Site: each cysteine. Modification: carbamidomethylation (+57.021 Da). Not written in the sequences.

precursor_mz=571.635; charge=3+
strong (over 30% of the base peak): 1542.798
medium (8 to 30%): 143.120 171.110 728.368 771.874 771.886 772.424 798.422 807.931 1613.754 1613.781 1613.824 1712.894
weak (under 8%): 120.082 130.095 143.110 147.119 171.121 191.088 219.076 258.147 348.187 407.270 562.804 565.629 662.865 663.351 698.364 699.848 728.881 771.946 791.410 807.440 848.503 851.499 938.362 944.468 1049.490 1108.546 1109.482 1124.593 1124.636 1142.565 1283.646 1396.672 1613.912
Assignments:
| m/z | ion |
|---|---|
| 1542.798 | y(13) |
| 1613.824 | y(14) |
| 143.120 | a(2) |
| 171.110 | b(2) |
| 771.886 | y(13)^2 |
| 1712.894 | prec |
| 728.368 | y(12)^2 |
| 798.422 | y(14)-H2O^2 |
| 565.629 | prec-H2O^3 |
| 662.865 | y(11)^2 |
| 258.147 | b(3) |
| 1124.636 | y(9) |
| 120.082 | immonium F |
| 407.270 | y(3) |
Peptide: VASMAEEFKDVVFLK (90%)
Explained intensity: 58% | Cleavages seen: 6 of 14 | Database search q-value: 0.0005 | Stretches of unproven order: A5-E6, E7-V12, F13-K15

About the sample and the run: Taxonomy: Opisthorchis viverrini. The proteins had been digested by trypsin. MS used: TripleTOF 6600.